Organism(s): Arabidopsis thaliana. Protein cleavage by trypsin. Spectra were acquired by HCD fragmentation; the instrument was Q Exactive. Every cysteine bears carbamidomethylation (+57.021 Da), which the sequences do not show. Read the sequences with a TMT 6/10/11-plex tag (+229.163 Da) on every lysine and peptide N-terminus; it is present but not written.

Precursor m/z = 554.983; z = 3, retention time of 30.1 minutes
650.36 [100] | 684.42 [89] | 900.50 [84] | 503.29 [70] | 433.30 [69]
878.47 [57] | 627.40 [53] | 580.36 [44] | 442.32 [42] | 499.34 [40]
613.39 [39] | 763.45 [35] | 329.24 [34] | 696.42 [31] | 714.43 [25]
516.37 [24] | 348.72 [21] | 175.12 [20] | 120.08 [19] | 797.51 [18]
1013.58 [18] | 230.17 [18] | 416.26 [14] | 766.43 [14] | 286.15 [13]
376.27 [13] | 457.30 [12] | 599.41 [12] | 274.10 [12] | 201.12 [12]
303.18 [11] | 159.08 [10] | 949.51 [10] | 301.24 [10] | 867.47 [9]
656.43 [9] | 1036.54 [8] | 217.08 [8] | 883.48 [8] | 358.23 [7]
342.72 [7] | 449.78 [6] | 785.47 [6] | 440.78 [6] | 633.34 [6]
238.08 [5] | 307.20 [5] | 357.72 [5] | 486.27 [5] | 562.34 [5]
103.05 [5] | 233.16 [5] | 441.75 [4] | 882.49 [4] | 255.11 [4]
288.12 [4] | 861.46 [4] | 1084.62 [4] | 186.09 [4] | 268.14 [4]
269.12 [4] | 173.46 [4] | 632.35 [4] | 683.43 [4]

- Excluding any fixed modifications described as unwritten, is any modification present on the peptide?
  No modification to report.

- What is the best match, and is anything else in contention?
  VIGQSADLFSLQR
Match confidence: confident

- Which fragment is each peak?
  imm(F) = 120.08, int SA = 159.08, y1 = 175.12, int GQ = 186.09, int SL = 201.12, tag ion = 230.17, int SAD = 274.10, y2-NH3 = 286.15, a1 = 301.24, y2 = 303.18, b1 = 329.24, y3 = 416.26, b2 = 442.32, y4-NH3 = 486.27, b3 = 499.34, y4 = 503.29, a4 = 599.41, b4 = 627.40, y5-H2O = 632.35, y5-NH3 = 633.34, y5 = 650.36, b5-H2O = 696.42, b5 = 714.43, y6 = 763.45, b6 = 785.47, y7 = 878.47, b7-H2O = 882.49, b7-NH3 = 883.48, b7 = 900.50, y8 = 949.51, b8 = 1013.58, y9 = 1036.54

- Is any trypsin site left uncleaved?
  Count: 0.

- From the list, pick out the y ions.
  y1, y2, y3, y4, y5, y6, y7, y8 and y9.

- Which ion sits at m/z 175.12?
  That's y1 at m/z 175.12, in other words the last residue (R), charge 1+.

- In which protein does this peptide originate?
  (thale cress) hypothetical protein (AN1_LOCUS8576, A0A5S9X0A3), residues 261 to 273; the same sequence is also encoded elsewhere (other genes: 3).